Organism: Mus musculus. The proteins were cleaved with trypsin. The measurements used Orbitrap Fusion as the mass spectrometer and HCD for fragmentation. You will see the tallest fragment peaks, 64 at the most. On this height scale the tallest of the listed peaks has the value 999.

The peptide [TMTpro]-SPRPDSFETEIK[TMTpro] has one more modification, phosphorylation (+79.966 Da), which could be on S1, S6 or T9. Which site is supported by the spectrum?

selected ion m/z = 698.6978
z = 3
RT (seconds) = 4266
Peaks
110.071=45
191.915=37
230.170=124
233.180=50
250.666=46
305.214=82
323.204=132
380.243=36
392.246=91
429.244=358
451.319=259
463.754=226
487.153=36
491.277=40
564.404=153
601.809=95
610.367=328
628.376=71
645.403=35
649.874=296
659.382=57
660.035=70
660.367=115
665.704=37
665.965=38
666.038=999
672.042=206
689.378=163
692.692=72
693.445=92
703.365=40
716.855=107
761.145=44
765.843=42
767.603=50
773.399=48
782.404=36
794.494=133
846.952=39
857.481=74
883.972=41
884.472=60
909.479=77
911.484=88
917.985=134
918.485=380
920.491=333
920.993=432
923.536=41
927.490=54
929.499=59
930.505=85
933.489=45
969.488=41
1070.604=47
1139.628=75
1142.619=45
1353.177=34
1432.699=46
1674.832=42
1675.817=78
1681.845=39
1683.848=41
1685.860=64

The ion evidence from y_4 at 794.494, y_5 at 923.536 and y_6 at 1070.604 matches a modified S6 and not a modification on T9. Supporting ion data: b_3++ at 323.204, b_1 at 392.246 and b_5++ at 429.244. Fit: S6, not S1. The site is S6, and the peptide is written [TMTpro]-SPRPDS[Phospho]FETEIK[TMTpro].

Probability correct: 0.99
Peak identities: [(451.319, "y_1"), (564.404, "y_2"), (693.445, "y_3"), (794.494, "y_4"), (923.536, "y_5"), (1070.604, "y_6"), (392.246, "b_1"), (645.403, "b_3"), (323.204, "b_3++"), (857.481, "b_5"), (429.244, "b_5++"), (765.843, "b_10++"), (1139.628, "y_7-H3PO4"), (628.376, "b_3-NH3"), (463.754, "b_6-H3PO4++"), (601.809, "b_8-H3PO4++"), (1432.699, "b_10-H3PO4"), (716.855, "b_10-H3PO4++"), (773.399, "b_11-H3PO4++"), (666.038, "precursor-H3PO4+++"), (692.692, "precursor-H2O+++"), (305.214, "tag ion")]